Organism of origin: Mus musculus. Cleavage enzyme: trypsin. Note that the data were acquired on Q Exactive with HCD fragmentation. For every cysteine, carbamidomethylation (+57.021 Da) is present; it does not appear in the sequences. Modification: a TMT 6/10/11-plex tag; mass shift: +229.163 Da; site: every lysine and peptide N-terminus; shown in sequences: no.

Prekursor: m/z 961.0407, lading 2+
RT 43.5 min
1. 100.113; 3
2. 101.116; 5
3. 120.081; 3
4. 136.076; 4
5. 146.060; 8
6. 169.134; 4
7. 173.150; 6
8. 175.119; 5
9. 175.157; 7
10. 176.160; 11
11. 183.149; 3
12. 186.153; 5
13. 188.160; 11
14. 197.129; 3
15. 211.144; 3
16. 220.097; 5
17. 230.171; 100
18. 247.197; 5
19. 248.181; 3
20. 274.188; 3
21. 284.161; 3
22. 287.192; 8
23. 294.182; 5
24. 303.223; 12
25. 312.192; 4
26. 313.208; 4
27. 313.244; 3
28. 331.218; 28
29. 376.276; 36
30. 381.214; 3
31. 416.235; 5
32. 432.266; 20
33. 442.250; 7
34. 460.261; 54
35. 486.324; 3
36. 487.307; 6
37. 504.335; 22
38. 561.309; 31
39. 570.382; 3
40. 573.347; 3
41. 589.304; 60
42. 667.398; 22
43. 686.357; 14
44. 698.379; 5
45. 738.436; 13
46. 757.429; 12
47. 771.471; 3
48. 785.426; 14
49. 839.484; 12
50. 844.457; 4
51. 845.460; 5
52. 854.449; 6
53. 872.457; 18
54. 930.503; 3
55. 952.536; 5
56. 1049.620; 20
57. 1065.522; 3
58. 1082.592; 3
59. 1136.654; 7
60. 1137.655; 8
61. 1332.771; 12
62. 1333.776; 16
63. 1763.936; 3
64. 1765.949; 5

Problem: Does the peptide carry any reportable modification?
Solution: Modifications to report: none.

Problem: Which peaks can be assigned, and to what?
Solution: 230.171 (cleaved tag); 589.304 (b3); 460.261 (b2); 376.276 (y1); 561.309 (a3); 331.218 (b1); 504.335 (y2); 667.398 (y3); 432.266 (a2); 1049.620 (y7); 872.457 (b6); 1333.776 (y10 iso1); 785.426 (b5); 686.357 (b4); 738.436 (y4); 1332.771 (y10); 839.484 (y5); 303.223 (a1); 757.429 (a5); 1137.655 (y8 iso1); 1136.654 (y8); 442.250 (b2-H2O); 854.449 (b6-H2O); 487.307 (y2-NH3); 294.182 (PLT-H2O internal); 845.460 (a6 iso1); 844.457 (a6); 169.134 (PV-CO internal); 136.076 (imm(Y)); 312.192 (PLT internal); 183.149 (PL-CO internal); 1082.592 (b8); 381.214 (PVSP internal); 284.161 (PVS internal); 211.144 (PL internal); 197.129 (PV internal); 486.324 (y2-H2O)

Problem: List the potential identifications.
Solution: TEEPVSPLTAYQK
Confidence: 99%

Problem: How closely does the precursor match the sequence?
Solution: Theoretical m/z = 961.0378, thus error = +3.0 ppm.

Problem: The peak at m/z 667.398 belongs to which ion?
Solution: The annotation at m/z 667.398 is y3, which stands for the last 3 residues (YQK), charge 1+.

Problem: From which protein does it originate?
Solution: Ankyrin-3 (Ank3, G5E8K5), residues 1878 to 1890.

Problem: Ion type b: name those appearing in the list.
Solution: b1, b2, b3, b4, b5, b6 and b8.